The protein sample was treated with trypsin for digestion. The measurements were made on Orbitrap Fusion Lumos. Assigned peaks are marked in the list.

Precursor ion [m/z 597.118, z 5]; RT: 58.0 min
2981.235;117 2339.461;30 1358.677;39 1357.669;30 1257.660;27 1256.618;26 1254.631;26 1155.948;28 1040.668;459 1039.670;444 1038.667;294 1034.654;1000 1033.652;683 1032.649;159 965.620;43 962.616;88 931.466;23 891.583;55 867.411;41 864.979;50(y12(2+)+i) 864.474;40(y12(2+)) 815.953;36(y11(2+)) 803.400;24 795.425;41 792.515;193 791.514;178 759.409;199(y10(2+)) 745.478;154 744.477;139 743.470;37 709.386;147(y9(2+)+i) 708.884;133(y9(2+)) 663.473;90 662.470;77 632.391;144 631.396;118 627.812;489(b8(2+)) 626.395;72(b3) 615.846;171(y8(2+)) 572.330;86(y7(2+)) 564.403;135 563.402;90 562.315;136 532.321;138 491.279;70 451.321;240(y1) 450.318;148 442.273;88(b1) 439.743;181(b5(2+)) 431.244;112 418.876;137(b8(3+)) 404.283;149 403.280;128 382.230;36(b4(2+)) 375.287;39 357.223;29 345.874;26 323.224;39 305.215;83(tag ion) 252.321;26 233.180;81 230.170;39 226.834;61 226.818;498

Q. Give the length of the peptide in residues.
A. Its length is 20 residues.

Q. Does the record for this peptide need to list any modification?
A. Yes, this peptide has a TMTpro tag on the N-terminus and a TMTpro tag on K20.

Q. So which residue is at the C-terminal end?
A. K = lysine.

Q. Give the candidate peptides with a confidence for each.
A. [TMTpro]-HIAHDFNDPLTWSHNRVEGK[TMTpro]
Conf.: very high

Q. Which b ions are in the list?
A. b1, b3, b4, b5 and b8.

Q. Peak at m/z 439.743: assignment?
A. m/z 439.743 is b5(2+): the first 5 residues (HIAHD), charge 2+.